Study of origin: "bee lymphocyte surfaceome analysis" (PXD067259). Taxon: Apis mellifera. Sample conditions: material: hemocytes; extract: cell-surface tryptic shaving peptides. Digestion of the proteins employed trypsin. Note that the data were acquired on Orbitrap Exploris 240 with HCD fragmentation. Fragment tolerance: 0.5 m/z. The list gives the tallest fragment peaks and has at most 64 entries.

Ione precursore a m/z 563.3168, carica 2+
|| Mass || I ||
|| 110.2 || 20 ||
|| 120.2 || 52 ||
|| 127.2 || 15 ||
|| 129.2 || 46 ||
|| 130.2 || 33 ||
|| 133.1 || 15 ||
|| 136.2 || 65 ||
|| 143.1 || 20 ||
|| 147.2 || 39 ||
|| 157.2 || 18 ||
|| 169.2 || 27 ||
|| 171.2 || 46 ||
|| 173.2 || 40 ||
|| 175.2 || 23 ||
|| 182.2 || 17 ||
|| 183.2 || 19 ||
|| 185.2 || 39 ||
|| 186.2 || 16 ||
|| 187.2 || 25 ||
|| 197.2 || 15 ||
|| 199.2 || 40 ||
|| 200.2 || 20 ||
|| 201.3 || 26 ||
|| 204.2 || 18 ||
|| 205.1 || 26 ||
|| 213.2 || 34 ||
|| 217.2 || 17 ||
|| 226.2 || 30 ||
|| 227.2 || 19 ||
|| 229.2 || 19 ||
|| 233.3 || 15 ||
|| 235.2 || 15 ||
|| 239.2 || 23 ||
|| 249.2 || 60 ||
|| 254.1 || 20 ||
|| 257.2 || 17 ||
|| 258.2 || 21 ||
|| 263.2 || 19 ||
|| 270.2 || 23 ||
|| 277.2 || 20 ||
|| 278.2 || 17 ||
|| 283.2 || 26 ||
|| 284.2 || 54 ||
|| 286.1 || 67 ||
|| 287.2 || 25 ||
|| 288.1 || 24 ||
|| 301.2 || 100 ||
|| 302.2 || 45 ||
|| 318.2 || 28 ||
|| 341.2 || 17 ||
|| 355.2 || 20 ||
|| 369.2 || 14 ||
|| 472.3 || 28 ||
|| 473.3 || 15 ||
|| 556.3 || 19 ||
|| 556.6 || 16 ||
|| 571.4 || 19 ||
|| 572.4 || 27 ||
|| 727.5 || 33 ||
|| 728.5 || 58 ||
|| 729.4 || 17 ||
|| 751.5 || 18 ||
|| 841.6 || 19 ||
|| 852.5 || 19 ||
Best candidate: GDIIGVVGNPGK
Certainty: secure, 99%
Monoisotopic mass: 1124.6190 Da
Bonds covered: 8 of 11
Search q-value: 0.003
Species: Apis mellifera
Order not shown by the fragments: G1-D2, G5-V6, G8-N9
Fragment annotation: 129.2 (y1-H2O), 147.2 (y1), 173.2 (b2), 187.2 (y2-NH3), 204.2 (y2), 258.2 (a3), 283.2 (y3-H2O), 286.1 (b3), 301.2 (y3), 472.3 (y5), 571.4 (y6), 727.5 (y8)